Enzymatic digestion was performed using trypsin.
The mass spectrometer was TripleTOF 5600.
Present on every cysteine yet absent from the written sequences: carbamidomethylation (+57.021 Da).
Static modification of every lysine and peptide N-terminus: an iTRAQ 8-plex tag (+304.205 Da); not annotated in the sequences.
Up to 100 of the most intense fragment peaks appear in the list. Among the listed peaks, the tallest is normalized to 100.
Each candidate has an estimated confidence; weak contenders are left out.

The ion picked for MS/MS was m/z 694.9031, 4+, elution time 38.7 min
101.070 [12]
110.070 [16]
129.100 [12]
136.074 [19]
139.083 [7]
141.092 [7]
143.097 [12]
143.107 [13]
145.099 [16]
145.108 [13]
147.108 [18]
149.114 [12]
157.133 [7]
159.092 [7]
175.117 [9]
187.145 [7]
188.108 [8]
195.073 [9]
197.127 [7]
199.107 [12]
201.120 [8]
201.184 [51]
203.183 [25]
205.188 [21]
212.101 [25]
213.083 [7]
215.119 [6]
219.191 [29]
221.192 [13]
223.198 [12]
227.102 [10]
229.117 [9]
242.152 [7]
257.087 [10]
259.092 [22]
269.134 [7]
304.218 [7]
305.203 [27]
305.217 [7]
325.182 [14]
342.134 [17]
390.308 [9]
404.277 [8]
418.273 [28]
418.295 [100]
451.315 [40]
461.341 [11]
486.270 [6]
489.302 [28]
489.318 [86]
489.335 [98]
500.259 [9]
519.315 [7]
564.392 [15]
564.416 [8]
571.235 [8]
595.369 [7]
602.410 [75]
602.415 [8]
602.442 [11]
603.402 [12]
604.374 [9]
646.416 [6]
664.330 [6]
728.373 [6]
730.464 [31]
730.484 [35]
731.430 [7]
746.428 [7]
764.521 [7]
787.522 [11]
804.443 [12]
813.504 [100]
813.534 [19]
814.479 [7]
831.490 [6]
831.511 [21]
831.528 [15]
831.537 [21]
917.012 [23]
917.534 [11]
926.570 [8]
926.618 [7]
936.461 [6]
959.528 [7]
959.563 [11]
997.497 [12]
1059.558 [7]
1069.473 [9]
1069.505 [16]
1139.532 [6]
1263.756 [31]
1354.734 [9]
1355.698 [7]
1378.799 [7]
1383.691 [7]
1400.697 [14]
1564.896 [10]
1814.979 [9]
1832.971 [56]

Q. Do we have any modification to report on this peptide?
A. No modification to report.

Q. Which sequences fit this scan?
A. LALQTIPEDLDLRDDSLLK - secure, 99%

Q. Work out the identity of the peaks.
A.
- 813.504: b5-H2O
- 418.295: b1
- 489.335: b2
- 1832.971: y13
- 451.315: y1
- 730.484: b4
- 1263.756: y8
- 917.012: y13²⁺
- 831.528: b5
- 564.392: y2
- 101.070: imm(Q)
- 461.341: a2
- 390.308: a1
- 1814.979: y13-H2O
- 602.415: b3
- 1378.799: y9
- 746.428: y10²⁺
- 764.521: y4

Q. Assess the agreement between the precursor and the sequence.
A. Theoretical m/z = 694.9034, thus error = -0.4 ppm.